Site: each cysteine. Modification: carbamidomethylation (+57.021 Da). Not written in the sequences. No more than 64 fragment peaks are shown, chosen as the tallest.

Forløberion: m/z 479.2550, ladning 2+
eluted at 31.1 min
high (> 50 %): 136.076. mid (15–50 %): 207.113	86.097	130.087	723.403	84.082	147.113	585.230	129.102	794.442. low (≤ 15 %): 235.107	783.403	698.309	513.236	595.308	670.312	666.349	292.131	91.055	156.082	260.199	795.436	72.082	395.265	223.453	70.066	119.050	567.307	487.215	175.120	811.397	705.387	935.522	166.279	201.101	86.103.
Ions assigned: y1 (147.113), y2 (260.199), y5 (567.307), y7 (723.403), y8 (794.442), b2 (235.107), b3 (292.131), b6 (585.230), b7 (698.309), b8 (811.397), y1-18 (129.102), y1-17 (130.087), y7-18 (705.387), a2 (207.113), a8 (783.403), V immonium (72.082), K-17 immonium (84.082), L/I immonium (86.097), Y immonium (136.076)
Sequence: YAGVGDIIK plus a sodium ion in place of a proton (+21.982 Da), site not determined
Reliability: strong, 90%
Not ruled out: none
Observed mass: 956.495 Da

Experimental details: The protease used was trypsin. Precursor fragmentation: HCD.